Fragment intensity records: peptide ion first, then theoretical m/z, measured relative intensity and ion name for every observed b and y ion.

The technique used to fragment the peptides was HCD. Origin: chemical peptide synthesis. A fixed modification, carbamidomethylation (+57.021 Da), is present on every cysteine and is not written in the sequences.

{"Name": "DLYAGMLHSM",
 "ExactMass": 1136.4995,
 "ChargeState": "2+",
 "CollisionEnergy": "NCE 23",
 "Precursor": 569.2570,
 "data": {"150.058": [2, "y1"], "229.118": [55, "b2"], "237.090": [4, "y2"], "374.149": [10, "y3"], "392.182": [49, "b3"], "455.202": [62, "y8^2"], "463.219": [22, "b4"], "487.233": [12, "y4"], "511.744": [2, "y9^2"], "520.240": [4, "b5"], "618.274": [9, "y5"], "651.281": [3, "b6"], "675.295": [90, "y6"], "746.332": [100, "y7"], "764.365": [2, "b7"], "901.424": [3, "b8"], "909.396": [89, "y8"], "988.456": [1, "b9"]}}

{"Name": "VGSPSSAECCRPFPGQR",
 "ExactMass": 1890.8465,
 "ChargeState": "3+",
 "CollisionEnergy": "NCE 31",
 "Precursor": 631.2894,
 "data": {"157.097": [35, "b2"], "175.119": [17, "y1"], "244.129": [9, "b3"], "429.241": [5, "y7^2"], "509.256": [5, "y8^2"], "589.271": [26, "y9^2"], "653.793": [19, "y10^2"], "689.311": [33, "y11^2"], "718.308": [5, "b13^2"], "732.827": [67, "y12^2"], "776.343": [100, "y13^2"], "824.870": [90, "y14^2"], "868.386": [16, "y15^2"], "875.356": [2, "b9"], "896.896": [76, "y16^2"], "1017.505": [2, "y8"]}}

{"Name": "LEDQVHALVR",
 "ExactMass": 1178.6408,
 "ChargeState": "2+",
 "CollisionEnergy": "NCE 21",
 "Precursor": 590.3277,
 "data": {"175.119": [25, "y1"], "243.134": [24, "b2"], "274.187": [8, "y2"], "358.161": [7, "b3"], "387.271": [14, "y3"], "411.751": [14, "y7^2"], "458.309": [26, "y4"], "469.264": [100, "y8^2"], "486.219": [12, "b4"], "533.786": [25, "y9^2"], "585.288": [25, "b5"], "595.367": [70, "y5"], "694.436": [19, "y6"], "722.347": [17, "b6"], "793.384": [8, "b7"], "822.494": [7, "y7"], "906.468": [6, "b8"], "937.521": [24, "y8"], "1005.536": [11, "b9"], "1066.564": [3, "y9"]}}

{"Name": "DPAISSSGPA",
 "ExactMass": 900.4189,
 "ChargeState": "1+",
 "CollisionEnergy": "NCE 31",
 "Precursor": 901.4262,
 "data": {"187.108": [32, "y2"], "213.087": [9, "b2"], "244.129": [12, "y3"], "284.124": [100, "b3"], "331.161": [11, "y4"], "397.208": [40, "b4"], "484.240": [34, "b5"], "505.225": [14, "y6"], "571.272": [9, "b6"], "715.326": [12, "b8"]}}

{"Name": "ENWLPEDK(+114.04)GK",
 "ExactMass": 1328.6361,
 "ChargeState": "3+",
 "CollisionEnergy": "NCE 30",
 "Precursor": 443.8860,
 "data": {"147.113": [7, "y1"], "204.134": [14, "y2"], "244.093": [21, "b2"], "394.201": [100, "y6^2"], "430.172": [23, "b3"], "446.272": [24, "y3"], "450.743": [6, "y7^2"], "543.256": [7, "b4"], "561.299": [43, "y4"], "690.342": [38, "y5"], "787.394": [39, "y6"], "900.479": [2, "y7"]}}

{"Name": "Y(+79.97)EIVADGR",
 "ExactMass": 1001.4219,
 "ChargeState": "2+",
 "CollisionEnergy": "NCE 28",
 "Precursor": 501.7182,
 "data": {"175.119": [6, "y1"], "232.140": [48, "y2"], "315.682": [2, "y6^2"], "347.167": [17, "y3"], "373.080": [99, "b2"], "418.204": [79, "y4"], "486.164": [22, "b3"], "517.273": [100, "y5"], "585.232": [2, "b4"], "630.357": [76, "y6"], "759.400": [6, "y7"]}}

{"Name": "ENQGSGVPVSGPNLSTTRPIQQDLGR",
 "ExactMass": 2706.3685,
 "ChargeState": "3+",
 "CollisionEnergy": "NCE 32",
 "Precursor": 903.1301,
 "data": {"175.119": [2, "y1"], "244.093": [2, "b2"], "345.224": [13, "y3"], "372.151": [2, "b3"], "672.295": [2, "b7"], "686.371": [1, "y12^2"], "848.460": [2, "y15^2"], "876.971": [4, "y16^2"], "920.487": [10, "y17^2"], "926.505": [2, "y8"], "970.021": [2, "y18^2"], "1018.548": [100, "y19^2"], "1068.082": [2, "y20^2"], "1096.593": [8, "y21^2"], "1140.109": [3, "y22^2"], "1168.620": [9, "y23^2"]}}

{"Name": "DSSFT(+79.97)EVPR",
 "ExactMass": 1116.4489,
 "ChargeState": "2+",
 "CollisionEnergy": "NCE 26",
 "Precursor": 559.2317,
 "data": {"175.119": [10, "y1"], "203.066": [19, "b2"], "272.172": [100, "y2"], "290.098": [7, "b3"], "371.240": [37, "y3"], "414.686": [13, "y6^2"], "437.167": [2, "b4"], "458.202": [30, "y7^2"], "500.283": [31, "y4"], "681.297": [25, "y5"], "747.223": [4, "b6"], "828.365": [18, "y6"], "846.292": [2, "b7"], "915.397": [32, "y7"]}}

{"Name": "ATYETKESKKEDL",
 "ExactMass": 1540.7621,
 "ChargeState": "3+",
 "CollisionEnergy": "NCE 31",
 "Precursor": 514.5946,
 "data": {"132.102": [2, "y1"], "173.092": [17, "b2"], "247.129": [1, "y2"], "360.200": [5, "y6^2"], "488.769": [2, "y8^2"], "504.266": [4, "y4"], "539.293": [19, "y9^2"], "603.814": [23, "y10^2"], "632.361": [1, "y5"], "685.346": [100, "y11^2"], "705.841": [1, "b12^2"], "719.393": [4, "y6"], "735.870": [30, "y12^2"], "848.436": [4, "y7"], "976.531": [2, "y8"], "1077.579": [3, "y9"]}}